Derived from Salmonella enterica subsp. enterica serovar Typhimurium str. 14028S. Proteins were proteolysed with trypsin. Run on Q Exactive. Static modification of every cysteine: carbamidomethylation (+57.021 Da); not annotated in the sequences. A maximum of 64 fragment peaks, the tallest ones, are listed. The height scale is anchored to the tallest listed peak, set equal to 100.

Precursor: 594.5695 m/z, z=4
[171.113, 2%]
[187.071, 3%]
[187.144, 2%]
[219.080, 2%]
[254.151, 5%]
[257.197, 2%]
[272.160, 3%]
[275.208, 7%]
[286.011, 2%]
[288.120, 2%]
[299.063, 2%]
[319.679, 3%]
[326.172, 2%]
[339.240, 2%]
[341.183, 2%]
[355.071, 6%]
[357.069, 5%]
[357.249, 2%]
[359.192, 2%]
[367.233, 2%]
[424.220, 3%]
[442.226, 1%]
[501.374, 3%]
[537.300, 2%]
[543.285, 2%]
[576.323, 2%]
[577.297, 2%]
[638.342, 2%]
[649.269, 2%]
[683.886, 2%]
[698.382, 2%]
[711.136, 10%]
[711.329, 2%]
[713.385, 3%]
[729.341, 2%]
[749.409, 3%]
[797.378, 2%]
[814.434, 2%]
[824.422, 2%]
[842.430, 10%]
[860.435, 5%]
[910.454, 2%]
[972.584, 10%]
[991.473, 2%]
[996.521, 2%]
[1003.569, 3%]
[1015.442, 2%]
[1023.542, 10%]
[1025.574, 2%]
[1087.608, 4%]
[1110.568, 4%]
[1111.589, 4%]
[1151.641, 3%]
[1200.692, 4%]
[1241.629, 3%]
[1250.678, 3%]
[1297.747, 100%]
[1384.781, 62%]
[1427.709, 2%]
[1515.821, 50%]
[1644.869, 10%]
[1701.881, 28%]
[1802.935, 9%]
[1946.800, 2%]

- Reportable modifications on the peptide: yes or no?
  None.

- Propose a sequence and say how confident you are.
    IGTISTTGEMSPLDAREDLIKK: firm

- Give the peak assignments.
  275.208 y(2)
501.374 y(4)
972.584 y(8)
1087.608 y(9)
1200.692 y(10)
1297.747 y(11)
1384.781 y(12)
1515.821 y(13)
1644.869 y(14)
1701.881 y(15)
1802.935 y(16)
171.113 b(2)
272.160 b(3)
860.435 b(9)
991.473 b(10)
257.197 y(2)-H2O
683.886 y(12)-H2O++
749.409 y(13)-H2O++
254.151 b(3)-H2O
367.233 b(4)-H2O
713.385 b(8)-H2O
842.430 b(9)-H2O
187.071 int. GE
219.080 int. MS
288.120 int. TGE
326.172 int. PLD
359.192 int. GTIS